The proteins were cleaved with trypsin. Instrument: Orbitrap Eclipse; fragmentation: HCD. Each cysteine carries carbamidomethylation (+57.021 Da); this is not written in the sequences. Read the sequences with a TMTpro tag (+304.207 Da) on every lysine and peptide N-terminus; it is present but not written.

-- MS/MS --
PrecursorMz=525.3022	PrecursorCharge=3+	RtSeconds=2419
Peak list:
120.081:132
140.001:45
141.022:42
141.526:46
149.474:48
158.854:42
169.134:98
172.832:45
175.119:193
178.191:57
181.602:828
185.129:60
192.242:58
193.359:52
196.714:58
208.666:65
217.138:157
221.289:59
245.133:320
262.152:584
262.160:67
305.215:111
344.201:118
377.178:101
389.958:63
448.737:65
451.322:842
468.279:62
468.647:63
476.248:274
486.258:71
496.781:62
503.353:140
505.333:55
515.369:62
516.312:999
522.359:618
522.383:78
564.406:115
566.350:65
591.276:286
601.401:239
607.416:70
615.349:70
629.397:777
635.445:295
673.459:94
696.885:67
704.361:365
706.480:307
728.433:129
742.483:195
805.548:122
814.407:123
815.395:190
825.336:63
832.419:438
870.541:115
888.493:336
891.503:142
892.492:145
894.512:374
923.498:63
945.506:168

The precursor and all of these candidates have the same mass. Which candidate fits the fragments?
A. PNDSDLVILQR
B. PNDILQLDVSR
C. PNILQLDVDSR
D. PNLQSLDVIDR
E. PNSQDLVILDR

Answer: C

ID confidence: 0.99
Peak labels:
ion	m/z
y1	175.119
y2	262.152
intact tag	305.215
y3	377.178
y4	476.248
b2	516.312
y5	591.276
a3	601.401
b3	629.397
y6	704.361
b4	742.483
y7-H2O	814.407
y7-NH3	815.395
y7	832.419
b5	870.541
y8	945.506